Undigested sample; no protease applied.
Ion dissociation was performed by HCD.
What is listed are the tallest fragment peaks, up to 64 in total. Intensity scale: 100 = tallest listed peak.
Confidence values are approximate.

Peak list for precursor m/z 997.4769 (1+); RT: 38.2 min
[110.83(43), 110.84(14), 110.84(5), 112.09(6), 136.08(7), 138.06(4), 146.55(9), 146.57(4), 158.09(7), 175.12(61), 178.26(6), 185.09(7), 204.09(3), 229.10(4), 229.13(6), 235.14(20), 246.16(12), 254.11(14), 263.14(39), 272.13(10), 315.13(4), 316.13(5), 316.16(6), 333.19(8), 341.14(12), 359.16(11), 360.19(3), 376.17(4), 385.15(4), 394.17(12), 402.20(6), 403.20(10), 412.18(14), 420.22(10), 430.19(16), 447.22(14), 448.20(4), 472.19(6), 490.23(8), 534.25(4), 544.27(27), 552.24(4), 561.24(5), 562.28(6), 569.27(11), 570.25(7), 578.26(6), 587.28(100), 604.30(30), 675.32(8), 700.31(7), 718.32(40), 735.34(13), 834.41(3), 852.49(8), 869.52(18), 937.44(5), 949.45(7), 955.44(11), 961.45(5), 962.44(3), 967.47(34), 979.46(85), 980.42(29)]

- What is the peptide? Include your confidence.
  YVMPSSSAR - 99%

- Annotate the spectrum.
  Imm-R-NH3 (112.09), Imm-Y (136.08), y1 (175.12), internal PS (185.09), internal MP (229.10), a2 (235.14), y2 (246.16), internal PSS-H2O (254.11), b2 (263.14), internal PSS (272.13), internal MPS (316.13), y3 (333.19), internal PSSS (359.16), b3 (394.17), y4 (420.22), internal PSSSA (430.19), y5-NH3 (490.23), b5 (578.26), y6-NH3 (587.28), y6 (604.30), y7-NH3 (718.32), y7 (735.34), y8 (834.41), precursor-H2O (979.46)

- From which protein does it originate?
  G/T mismatch-specific thymine DNA glycosylase (TDG, Q13569), residues 267 to 275.